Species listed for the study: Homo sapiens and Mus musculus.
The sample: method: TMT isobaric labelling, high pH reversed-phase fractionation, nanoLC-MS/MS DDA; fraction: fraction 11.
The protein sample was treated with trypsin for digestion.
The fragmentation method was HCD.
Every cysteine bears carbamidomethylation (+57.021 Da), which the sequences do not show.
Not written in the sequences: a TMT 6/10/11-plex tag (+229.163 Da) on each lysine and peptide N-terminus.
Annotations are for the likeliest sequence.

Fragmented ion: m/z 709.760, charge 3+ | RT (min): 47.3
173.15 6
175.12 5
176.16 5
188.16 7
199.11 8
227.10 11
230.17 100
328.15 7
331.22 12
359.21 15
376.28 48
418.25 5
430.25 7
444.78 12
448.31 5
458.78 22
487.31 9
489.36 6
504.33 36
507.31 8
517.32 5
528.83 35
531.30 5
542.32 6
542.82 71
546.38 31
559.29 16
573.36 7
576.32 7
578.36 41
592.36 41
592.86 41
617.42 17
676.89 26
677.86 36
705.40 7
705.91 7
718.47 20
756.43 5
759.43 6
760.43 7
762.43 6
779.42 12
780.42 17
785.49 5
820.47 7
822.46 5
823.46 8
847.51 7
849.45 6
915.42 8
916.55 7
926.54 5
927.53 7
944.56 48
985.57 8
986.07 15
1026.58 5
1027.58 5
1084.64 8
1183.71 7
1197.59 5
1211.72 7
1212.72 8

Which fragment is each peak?
m/z 376.28: y1 +K
m/z 489.36: y2 +I
m/z 546.38: y3 +G
m/z 617.42: y4 +A
m/z 718.47: y5 +T
m/z 847.51: y6 +E
m/z 944.56: y7 +P
m/z 1211.72: y10 +PAV
m/z 359.21: b1 +E
m/z 430.25: b2 +A
m/z 559.29: b3 +E
m/z 916.55: b4 +K
m/z 458.78: b4²⁺
m/z 507.31: b5²⁺ +P
m/z 1084.64: b6 +A
m/z 542.82: b6²⁺
m/z 1183.71: b7 +V
m/z 592.36: b7²⁺
m/z 705.40: b9²⁺ +PE
m/z 927.53: y7-NH3
m/z 331.22: a1
m/z 531.30: a3
m/z 199.11: internal-PE-CO
m/z 227.10: internal-PE
m/z 328.15: internal-PET
m/z 487.31: internal-EK
m/z 230.17: cleaved tag
m/z 592.86: b7²⁺ iso1
m/z 705.91: b9²⁺ iso1
m/z 1212.72: y10 iso1

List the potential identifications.
EAEKPAVPETAGIK - near certain, 99%

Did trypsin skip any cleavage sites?
No.